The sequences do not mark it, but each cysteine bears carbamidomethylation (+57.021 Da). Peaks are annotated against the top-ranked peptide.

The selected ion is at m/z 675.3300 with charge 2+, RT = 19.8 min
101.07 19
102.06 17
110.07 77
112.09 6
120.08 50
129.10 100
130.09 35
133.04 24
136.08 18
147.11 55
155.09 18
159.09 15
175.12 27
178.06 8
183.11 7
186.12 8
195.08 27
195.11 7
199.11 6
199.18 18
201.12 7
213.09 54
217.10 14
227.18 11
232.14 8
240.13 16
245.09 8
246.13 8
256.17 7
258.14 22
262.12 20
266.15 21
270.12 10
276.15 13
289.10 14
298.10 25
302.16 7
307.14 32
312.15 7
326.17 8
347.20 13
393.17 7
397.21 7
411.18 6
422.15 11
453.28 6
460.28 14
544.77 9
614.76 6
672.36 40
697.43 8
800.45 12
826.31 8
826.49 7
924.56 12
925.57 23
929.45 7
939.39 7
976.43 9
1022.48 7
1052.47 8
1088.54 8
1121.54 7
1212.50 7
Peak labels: 147.11 y1 | 276.15 y2 | 347.20 y3 | 460.28 y4 | 672.36 y6 | 800.45 y7 | 1088.54 y9 | 544.77 y9 2+ | 262.12 b2 | 422.15 b3 | 129.10 y1-H2O | 130.09 y1-NH3 | 258.14 y2-H2O | 245.09 b2-NH3 | 326.17 int. PDI | 397.21 int. PDIA | 101.07 imm. Q | 102.06 imm. E | 120.08 imm. F | 133.04 imm. C(cam)
First choice: FNCQKPDIAEK (almost certain, 99%)
Mods: only the fixed ones
Formula: C58H92N16O19S
Calculated monoisotopic mass: 1348.6445 Da
Precursor mass error: +0.7 ppm
Intensity explained: 44%
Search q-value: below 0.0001
Species: Homo sapiens
Measured neutral mass: 1348.645 Da
Residues the ladder does not order: F1-N2, P6-D7
Probable second peptide in the scan: HCLLTCEECK, 2+, precursor 675.29. Ions: 298.10 b2 | 307.14 y2 | 411.18 b3 | 826.31 y6 | 939.39 y7 | 1052.47 y8 | 1212.50 y9

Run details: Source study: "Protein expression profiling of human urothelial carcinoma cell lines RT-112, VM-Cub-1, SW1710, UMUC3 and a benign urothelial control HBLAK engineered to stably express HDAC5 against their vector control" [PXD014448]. In terms of species, the sample is from Homo sapiens. Experimental condition: strain: UM-UC-3; material: cultured cells; genotype: empty vector control; health: urothelial carcinoma; medium: DMEM GlutaMAX with 10% fetal calf serum. The protease used was trypsin. Which instrument and fragmentation? Q Exactive and HCD.